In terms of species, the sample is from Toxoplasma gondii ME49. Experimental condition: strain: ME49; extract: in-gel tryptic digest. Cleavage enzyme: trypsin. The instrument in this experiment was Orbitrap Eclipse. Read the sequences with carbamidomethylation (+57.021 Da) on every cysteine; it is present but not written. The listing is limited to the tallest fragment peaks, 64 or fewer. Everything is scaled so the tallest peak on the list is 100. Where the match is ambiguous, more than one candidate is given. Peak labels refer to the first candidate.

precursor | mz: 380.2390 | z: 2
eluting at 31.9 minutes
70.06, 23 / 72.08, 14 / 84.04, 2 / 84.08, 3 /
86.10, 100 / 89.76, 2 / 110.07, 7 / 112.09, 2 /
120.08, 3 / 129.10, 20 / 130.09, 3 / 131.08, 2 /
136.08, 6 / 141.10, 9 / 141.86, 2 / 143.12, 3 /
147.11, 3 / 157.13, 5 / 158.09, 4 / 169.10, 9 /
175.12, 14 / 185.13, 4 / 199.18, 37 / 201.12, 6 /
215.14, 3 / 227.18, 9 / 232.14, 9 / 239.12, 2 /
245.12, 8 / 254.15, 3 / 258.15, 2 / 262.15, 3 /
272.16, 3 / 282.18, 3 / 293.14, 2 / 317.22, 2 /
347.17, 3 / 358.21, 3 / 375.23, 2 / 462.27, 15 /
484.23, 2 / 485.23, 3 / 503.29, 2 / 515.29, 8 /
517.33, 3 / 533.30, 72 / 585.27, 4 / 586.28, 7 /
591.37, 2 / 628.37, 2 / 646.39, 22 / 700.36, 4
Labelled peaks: y1 +R (175.12) | y2 +S (262.15) | y3 +L (375.23) | y4 +S (462.27) | y5 +A (533.30) | y6 +L (646.39) | b2 +LL (227.18) | y1-NH3 (158.09) | y2-NH3 (245.12) | y3-NH3 (358.21) | y5-H2O (515.29) | y6-H2O (628.37) | a2 (199.18) | internal-LA-CO (157.13) | internal-LA (185.13) | internal-SL (201.12) | internal-LAS (272.16) | imm. L/I (86.10) | imm. R-NH3 (112.09)
Top candidate: LLASLSR [99%]
Modifications: none
Chemical formula: C33H62N10O10
Theoretical neutral mass: 758.4650 Da
Mass error: -2.1 ppm
Intensity explained: 66%
Bond coverage: 6 of 6
Precursor neutral mass: 758.463 Da
Order not shown by the fragments: none
Apparently also in the isolation window: GVPALITHDGR, 3+, precursor 379.21. Ions: y2 (232.14) | b3 (254.15) | y3 (347.17) | y4 (484.23) | y5 (585.27)